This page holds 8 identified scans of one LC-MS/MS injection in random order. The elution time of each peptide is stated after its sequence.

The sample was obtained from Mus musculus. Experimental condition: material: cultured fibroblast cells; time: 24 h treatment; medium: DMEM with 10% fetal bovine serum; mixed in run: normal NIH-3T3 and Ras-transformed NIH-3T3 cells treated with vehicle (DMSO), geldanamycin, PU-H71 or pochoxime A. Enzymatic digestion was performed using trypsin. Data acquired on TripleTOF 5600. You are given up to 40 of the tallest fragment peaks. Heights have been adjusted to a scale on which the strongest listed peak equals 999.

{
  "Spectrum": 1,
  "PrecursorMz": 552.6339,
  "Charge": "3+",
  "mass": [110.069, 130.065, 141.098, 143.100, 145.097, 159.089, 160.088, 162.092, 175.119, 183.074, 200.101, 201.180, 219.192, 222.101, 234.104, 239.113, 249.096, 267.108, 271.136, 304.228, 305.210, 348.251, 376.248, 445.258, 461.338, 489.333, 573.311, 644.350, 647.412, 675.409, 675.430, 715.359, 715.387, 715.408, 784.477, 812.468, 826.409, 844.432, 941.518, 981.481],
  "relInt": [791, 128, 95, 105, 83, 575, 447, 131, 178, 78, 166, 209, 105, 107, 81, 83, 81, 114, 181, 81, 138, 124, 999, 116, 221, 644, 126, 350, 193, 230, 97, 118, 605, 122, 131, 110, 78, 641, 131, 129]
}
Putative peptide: [+304.2054]-ALWHEAAQAQAR, 99%
Peak annotations: y1 at 175.119, y4 at 445.258, y5 at 573.311, y6 at 644.350, y7 at 715.387, y8 at 844.432, y9 at 981.481, b1 at 376.248, b2 at 489.333, b3 at 675.409, b4 at 812.468, b5 at 941.518, y8-18 at 826.409, a1 at 348.251, a2 at 461.338, a3 at 647.412, a4 at 784.477, int AQ at 200.101, int HE-28 at 239.113, int HE at 267.108, imm. H at 110.069, imm. W at 159.089
RT (min): 24.1

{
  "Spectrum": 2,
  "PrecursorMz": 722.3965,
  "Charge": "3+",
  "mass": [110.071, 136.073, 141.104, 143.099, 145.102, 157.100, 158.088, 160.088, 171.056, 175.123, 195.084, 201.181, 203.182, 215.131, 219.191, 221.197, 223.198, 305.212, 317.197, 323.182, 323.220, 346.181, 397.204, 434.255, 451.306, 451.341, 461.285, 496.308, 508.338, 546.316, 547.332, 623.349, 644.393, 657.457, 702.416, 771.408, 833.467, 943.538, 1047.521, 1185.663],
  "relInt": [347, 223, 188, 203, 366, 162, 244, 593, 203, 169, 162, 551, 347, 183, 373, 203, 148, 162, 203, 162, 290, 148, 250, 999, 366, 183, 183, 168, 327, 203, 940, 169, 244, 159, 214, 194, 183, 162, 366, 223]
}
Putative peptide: [+304.2054]-EIPIEGLEFMGHGK[+304.2054], 99%
Peak annotations: y2 at 508.338, y4 at 702.416, y5 at 833.467, b1 at 434.255, b2 at 547.332, b3 at 644.393, b6 at 943.538, b8 at 1185.663, int PIEG at 397.204, imm. H at 110.071, intact tag at 305.212
RT (min): 40.6

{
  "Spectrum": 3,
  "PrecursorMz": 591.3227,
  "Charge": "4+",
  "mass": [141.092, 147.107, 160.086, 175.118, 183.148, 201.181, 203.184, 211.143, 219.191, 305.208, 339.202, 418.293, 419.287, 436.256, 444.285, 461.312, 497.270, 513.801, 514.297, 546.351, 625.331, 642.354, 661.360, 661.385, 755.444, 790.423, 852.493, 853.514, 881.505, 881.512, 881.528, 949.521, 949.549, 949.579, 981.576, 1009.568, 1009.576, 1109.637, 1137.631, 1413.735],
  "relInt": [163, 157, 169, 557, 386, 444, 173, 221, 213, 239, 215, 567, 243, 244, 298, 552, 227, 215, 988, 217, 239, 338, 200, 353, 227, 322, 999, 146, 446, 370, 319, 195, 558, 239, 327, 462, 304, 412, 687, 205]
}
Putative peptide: [+304.2054]-RPPPEQQFEPPLQPLER, 99%
Peak annotations: y1 at 175.118, y4 at 514.297, y5 at 642.354, y6 at 755.444, y7 at 852.493, y8 at 949.549, b1 at 461.312, b5 at 881.512, b6 at 1009.576, b7 at 1137.631, b9 at 1413.735, y4-17 at 497.270, y5-17 at 625.331, a5 at 853.514, a6 at 981.576, a7 at 1109.637, int PL-28 at 183.148, int PL at 211.143, int PLQ at 339.202, int PPLQ at 436.256
RT (min): 31.7

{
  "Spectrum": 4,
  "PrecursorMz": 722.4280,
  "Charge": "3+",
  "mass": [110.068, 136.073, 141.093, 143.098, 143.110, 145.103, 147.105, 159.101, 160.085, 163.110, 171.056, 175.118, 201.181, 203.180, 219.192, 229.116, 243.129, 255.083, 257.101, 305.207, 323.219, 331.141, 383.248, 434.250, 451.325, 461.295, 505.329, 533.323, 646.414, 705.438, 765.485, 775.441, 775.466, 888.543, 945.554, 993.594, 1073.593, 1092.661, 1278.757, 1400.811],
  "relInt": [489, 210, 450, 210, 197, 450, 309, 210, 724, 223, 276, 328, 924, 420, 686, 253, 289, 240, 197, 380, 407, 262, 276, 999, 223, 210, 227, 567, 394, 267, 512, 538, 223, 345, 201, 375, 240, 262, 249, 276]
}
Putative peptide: [+304.2054]-EVLELGQVLDTGK[+304.2054]R, 99%
Peak annotations: y1 at 175.118, y4 at 765.485, y4(2+) at 383.248, y6 at 993.594, y7 at 1092.661, b1 at 434.250, b2 at 533.323, b3 at 646.414, b4 at 775.441, b5 at 888.543, b6 at 945.554, b7 at 1073.593, b10 at 1400.811, a2 at 505.329
RT (min): 39.4

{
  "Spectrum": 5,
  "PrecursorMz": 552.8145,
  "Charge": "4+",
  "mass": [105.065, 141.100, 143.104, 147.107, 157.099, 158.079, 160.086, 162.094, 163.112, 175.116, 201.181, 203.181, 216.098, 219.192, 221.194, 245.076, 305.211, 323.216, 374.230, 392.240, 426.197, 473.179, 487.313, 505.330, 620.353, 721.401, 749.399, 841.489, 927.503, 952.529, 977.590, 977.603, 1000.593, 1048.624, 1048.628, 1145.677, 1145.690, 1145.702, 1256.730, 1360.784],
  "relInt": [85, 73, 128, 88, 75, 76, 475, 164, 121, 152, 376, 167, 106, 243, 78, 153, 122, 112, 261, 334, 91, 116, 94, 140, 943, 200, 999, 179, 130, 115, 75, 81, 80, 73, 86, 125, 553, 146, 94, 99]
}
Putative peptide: [+304.2054]-SLDEVSQPAQELK[+304.2054]R, 99%
Peak annotations: y1 at 175.116, y5 at 977.603, y6 at 1048.628, y7 at 1145.690, y9 at 1360.784, b1 at 392.240, b2 at 505.330, b3 at 620.353, b4 at 749.399, y8-17 at 1256.730, b2-18 at 487.313, a4 at 721.401, int SQ at 216.098, int DE at 245.076, int PAQE at 426.197, intact tag at 305.211
RT (min): 26.9

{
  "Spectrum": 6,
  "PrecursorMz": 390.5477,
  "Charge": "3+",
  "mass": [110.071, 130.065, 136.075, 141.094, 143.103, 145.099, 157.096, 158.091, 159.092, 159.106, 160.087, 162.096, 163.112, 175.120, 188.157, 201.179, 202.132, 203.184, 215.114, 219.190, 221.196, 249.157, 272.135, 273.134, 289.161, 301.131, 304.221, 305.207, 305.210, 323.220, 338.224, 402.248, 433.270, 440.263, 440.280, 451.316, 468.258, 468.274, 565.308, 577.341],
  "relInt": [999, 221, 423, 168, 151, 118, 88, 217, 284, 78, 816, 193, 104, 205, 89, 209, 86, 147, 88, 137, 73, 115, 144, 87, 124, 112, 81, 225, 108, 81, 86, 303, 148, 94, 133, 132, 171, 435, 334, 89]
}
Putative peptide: [+304.2054]-YHYLGGR, 99%
Peak annotations: y1 at 175.120, y3 at 289.161, y4 at 402.248, y5 at 565.308, b1 at 468.274, y1-17 at 158.091, y2-17 at 215.114, y3-17 at 272.135, a1 at 440.280, a2 at 577.341, int HY-28 at 273.134, int HY at 301.131, imm. H at 110.071, imm. Y at 136.075, intact tag at 305.210
RT (min): 15.6

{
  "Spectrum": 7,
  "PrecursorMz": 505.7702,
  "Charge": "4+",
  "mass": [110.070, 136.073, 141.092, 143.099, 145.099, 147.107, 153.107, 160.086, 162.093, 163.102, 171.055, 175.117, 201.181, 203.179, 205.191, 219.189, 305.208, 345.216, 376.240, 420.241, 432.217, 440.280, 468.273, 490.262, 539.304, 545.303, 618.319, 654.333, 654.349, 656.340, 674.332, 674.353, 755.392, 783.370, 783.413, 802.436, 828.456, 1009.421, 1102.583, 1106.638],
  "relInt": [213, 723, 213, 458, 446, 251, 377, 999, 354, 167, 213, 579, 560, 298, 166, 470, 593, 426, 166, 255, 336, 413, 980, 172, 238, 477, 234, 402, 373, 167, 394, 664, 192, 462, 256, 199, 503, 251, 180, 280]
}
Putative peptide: [+304.2054]-YADEMK[+304.2054]EIQER, 99%
Peak annotations: y1 at 175.117, y3 at 432.217, y4 at 545.303, y5 at 674.353, y6 at 1106.638, b1 at 468.273, b2 at 539.304, b3 at 654.333, b4 at 783.370, y5-18 at 656.340, a1 at 440.280, imm. Y at 136.073, intact tag at 305.208
RT (min): 27.1

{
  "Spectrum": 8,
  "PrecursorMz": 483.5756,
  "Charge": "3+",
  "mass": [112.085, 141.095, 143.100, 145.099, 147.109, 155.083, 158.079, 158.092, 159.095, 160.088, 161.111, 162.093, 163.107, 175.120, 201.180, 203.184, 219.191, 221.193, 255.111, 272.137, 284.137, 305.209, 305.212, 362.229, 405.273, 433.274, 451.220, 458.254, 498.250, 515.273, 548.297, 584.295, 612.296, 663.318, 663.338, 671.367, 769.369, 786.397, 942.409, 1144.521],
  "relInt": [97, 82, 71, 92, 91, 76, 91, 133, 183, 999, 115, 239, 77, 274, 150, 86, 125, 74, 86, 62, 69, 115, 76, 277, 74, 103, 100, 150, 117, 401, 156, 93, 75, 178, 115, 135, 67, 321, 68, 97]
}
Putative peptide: [+304.2054]-GADDDRGPWR, 99%
Peak annotations: y1 at 175.120, y3 at 458.254, y4 at 515.273, y5 at 671.367, y6 at 786.397, y7(2+) at 451.220, b1 at 362.229, b2 at 433.274, b3 at 548.297, b4 at 663.318, y1-17 at 158.092, y4-17 at 498.250, y6-17 at 769.369, a2 at 405.273, int GP at 155.083, int DR at 272.137, int PW at 284.137, imm. R-17 at 112.085, intact tag at 305.212
RT (min): 13.8